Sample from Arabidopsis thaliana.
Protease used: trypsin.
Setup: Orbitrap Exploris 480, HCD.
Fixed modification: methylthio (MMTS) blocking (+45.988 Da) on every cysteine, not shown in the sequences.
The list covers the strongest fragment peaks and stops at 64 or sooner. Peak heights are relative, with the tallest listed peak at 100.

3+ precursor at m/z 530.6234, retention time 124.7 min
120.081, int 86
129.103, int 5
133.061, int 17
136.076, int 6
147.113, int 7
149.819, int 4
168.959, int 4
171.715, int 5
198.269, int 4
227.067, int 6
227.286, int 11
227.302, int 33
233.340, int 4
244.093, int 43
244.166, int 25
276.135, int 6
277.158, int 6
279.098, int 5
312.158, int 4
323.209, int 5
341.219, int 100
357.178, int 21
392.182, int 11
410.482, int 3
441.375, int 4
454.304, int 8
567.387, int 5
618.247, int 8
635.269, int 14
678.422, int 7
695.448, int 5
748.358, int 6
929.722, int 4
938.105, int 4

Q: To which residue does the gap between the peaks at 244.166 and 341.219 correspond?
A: Difference 97.053, in line with proline (P) (residue mass 97.053).

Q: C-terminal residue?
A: K = lysine.

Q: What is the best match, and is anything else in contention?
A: DQIYDIFQLLPPK
Chance of being right: 99%

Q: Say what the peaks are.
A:
147.113,y1
244.166,y2
341.219,y3
454.304,y4
567.387,y5
695.448,y6
244.093,b2
357.178,b3
635.269,b5
748.358,b6
129.103,y1-18
323.209,y3-18
678.422,y6-17
227.067,b2-17
618.247,b5-17
276.135,int FQ
277.158,int IY
279.098,int YD
392.182,int IYD
120.081,F immonium
136.076,Y immonium

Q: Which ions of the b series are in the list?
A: b2, b3, b5 and b6.

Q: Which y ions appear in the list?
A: y1, y2, y3, y4, y5 and y6.